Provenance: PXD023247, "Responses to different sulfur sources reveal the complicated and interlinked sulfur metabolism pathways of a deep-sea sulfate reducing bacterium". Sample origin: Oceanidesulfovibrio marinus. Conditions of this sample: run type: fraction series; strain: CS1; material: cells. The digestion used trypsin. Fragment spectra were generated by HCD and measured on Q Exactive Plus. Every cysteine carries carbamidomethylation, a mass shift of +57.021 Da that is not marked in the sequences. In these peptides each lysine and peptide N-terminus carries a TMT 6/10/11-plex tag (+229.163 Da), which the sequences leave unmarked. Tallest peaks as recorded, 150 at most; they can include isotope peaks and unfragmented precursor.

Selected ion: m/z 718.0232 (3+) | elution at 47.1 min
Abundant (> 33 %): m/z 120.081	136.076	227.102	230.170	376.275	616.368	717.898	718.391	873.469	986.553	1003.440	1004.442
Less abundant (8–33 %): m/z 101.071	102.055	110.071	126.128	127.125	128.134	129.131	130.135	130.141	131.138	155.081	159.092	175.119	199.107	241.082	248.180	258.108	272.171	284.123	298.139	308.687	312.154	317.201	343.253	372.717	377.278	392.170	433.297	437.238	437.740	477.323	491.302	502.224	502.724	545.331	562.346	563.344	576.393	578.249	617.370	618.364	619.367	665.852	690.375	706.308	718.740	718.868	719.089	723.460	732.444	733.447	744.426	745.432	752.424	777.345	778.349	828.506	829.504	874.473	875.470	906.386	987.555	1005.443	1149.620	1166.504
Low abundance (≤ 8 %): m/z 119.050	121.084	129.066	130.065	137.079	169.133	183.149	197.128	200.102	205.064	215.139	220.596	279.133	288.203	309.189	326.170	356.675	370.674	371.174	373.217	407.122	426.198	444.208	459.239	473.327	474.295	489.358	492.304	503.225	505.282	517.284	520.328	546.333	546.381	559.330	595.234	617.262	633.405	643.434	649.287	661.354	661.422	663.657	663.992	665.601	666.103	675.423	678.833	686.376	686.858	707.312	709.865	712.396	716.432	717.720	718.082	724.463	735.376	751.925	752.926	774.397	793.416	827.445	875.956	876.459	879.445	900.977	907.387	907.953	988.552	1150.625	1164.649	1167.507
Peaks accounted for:
101.07 → Imm-Q
102.06 → Imm-E
126.13 → reporter ion
127.13 → reporter ion
128.13 → reporter ion
129.07 → internal-AG
129.13 → reporter ion
130.14 → reporter ion
130.14 → reporter ion
131.14 → reporter ion
136.08 → Imm-Y
137.08 → Imm-Y iso1
159.09 → Imm-W
175.12 → y1
199.11 → internal-PE-CO
200.10 → internal-AQ
227.10 → internal-PE
230.17 → cleaved tag
258.11 → internal-QE
298.14 → internal-PEA
343.25 → b1
392.17 → y3
426.20 → internal-PEAGA
474.30 → b2
502.22 → y9^2
502.72 → y9^2 iso1
503.23 → y9^2 iso2
545.33 → b3
546.33 → b3 iso1
578.25 → y4
616.37 → b4
617.37 → b4 iso1
649.29 → y5
706.31 → y6
707.31 → y6 iso1
716.43 → a5
744.43 → b5
745.43 → b5 iso1
777.35 → y7
778.35 → y7 iso1
873.47 → b6
874.47 → b6 iso1
875.47 → b6 iso2
906.39 → y8
907.39 → y8 iso1
986.55 → b7
987.56 → b7 iso1
988.55 → b7 iso2
1003.44 → y9
1004.44 → y9 iso1
1005.44 → y9 iso2
1149.62 → b8
1150.63 → b8 iso1
1166.50 → y10
1167.51 → y10 iso1
Peptide call: LMAAQELYPEAGAWGCR (prob. 0.99)
Backbone bonds with an ion: 15 of 16; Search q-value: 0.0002; Neutral mass: 2151.048 Da
Probable second peptide in the scan: STSLPIGM[Oxidation]SDALGIADK, charge 3, m/z 717.40; its peaks: y1 376.28, y2 491.30, b3 505.28, b4 618.36, y4 675.42, y5 732.44, b6 828.51